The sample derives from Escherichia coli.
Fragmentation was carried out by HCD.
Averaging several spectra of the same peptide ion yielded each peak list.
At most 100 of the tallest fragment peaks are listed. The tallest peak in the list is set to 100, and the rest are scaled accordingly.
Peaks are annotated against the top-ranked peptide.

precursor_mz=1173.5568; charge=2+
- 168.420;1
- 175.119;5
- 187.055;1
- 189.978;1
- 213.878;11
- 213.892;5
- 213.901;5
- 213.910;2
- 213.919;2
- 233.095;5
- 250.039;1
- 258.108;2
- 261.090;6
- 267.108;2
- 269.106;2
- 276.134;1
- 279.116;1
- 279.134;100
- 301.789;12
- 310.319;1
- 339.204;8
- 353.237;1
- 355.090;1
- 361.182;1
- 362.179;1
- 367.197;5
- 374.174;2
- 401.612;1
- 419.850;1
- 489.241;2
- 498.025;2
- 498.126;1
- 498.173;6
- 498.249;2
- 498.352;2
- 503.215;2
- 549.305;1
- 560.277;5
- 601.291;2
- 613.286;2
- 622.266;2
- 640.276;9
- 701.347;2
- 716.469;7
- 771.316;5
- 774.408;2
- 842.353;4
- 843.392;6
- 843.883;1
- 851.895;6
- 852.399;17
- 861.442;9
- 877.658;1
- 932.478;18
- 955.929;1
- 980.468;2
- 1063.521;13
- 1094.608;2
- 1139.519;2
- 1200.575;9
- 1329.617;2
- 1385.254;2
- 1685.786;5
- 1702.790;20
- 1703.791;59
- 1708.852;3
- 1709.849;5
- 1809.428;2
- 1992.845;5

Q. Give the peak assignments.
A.
| m/z | ion |
|---|---|
| 175.12 | y1 |
| 361.18 | y3 |
| 489.24 | y4 |
| 560.28 | y5 |
| 774.41 | y7 |
| 861.44 | y8 |
| 932.48 | y9 |
| 1063.52 | y10 |
| 1200.58 | y11 |
| 1329.62 | y12 |
| 843.88 | y15-18^2 |

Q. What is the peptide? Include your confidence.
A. VEDAVKDM[+15.9949]LEHMASTLAQGER (confidence 99%)

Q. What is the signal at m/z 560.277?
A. The peak at m/z 560.277 belongs to y5, i.e. the last 5 residues (AQGER), charge 1+.